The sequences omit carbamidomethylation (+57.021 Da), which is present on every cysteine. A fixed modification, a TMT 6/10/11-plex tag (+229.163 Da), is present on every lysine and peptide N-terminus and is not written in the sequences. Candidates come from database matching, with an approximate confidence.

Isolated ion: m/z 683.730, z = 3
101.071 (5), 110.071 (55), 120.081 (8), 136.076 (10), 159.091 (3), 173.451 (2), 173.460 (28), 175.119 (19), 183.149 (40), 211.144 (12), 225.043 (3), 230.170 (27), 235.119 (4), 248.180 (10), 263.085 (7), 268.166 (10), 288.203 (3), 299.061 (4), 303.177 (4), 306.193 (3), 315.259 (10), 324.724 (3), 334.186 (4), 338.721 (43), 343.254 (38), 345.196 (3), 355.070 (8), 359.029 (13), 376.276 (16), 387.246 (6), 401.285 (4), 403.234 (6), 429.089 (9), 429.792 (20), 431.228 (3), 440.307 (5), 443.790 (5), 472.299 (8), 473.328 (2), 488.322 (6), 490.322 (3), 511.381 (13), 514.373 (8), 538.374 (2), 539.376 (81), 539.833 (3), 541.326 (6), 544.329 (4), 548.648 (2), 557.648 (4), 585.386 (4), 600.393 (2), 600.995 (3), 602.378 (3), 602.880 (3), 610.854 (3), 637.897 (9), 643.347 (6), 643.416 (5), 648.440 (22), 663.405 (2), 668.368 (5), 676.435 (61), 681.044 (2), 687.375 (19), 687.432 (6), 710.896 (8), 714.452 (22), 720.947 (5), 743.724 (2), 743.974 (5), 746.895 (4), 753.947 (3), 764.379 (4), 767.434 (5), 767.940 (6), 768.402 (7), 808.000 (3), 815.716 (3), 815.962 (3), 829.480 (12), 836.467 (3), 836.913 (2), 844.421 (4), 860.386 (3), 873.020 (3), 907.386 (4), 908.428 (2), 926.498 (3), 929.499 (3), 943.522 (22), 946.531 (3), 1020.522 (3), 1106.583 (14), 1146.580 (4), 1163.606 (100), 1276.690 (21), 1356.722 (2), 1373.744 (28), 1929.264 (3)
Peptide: IPVHPIGYNDAEILLR
Match probability: 99%
Competing matches: n/a
Mods: only the fixed ones; Elemental formula: C92[13C]4H154N23[15N]O25; Explained intensity: 72%; Protein match: N-acetylated-alpha-linked acidic dipeptidase 2 (NAALAD2, Q9Y3Q0); Organism: Homo sapiens; Order not shown by the fragments: none
Marked peaks:
Imm-H	110.071
Imm-Y	136.076
y_1	175.119
int(PI-28)	183.149
int(PI)	211.144
tag ion	230.170
int(HP)	235.119
int(PIG)	268.166
y_2	288.203
a_1	315.259
int(PVH)	334.186
b_4^2	338.721
b_1	343.254
b_5^2	387.246
y_3	401.285
int(PIGY)	431.228
b_2	440.307
b_6^2	443.790
b_7^2	472.299
a_3	511.381
y_4	514.373
b_3	539.376
int(PVHPI)	544.329
b_9^2	610.854
y_5	643.416
a_4	648.440
b_10^2	668.368
b_4	676.435
y_12^2	687.375
y_6	714.452
y_13-18^2	746.895
b_12^2	768.402
y_7	829.480
y_8-17	926.498
y_8	943.522
y_9	1106.583
y_10-17	1146.580
y_10	1163.606
y_11	1276.690
y_12-17	1356.722
y_12	1373.744

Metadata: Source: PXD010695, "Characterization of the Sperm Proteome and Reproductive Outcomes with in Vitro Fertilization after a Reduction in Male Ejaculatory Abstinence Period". Origin (species): Homo sapiens. Conditions of this sample: material: sperm from semen; clinical group: normal. Protease: trypsin. MS instrument: Orbitrap Fusion | fragmentation: HCD.